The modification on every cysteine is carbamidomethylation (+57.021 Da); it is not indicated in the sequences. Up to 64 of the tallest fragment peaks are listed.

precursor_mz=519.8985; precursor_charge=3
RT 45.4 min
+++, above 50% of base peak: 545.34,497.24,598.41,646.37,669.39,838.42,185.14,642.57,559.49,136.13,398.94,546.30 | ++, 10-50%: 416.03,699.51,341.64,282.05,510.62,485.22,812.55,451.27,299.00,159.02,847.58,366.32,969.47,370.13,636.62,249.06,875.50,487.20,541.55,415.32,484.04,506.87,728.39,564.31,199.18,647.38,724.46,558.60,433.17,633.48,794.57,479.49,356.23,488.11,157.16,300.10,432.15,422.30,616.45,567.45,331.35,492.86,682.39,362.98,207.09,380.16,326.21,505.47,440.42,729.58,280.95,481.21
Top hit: LCSDLMNCLHER[Label:13C(6)15N(4)], probability 99%
Modifications: a heavy SILAC label on R12
Share of listed intensity explained: 14%
Bonds covered: 6 of 11
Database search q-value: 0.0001
From protein: Protein kinase C and casein kinase substrate in neurons protein 2 (PACSIN2, Q9UNF0)
Organism: Homo sapiens
Observed mass: 1556.674 Da
Order not shown by the fragments: L1-L5, H10-E11
Fragment matches:
185.14,y1
362.98,y5++
451.27,y3
485.22,y7++
564.31,y4
724.46,y5
838.42,y6
969.47,y7

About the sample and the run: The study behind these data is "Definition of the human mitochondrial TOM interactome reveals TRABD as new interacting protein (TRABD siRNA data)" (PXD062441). Source species: Homo sapiens. enzyme=trypsin. Instrument: Orbitrap Ascend (fragmentation by HCD). Fragments were measured at unit resolution, so match them within 0.5 m/z.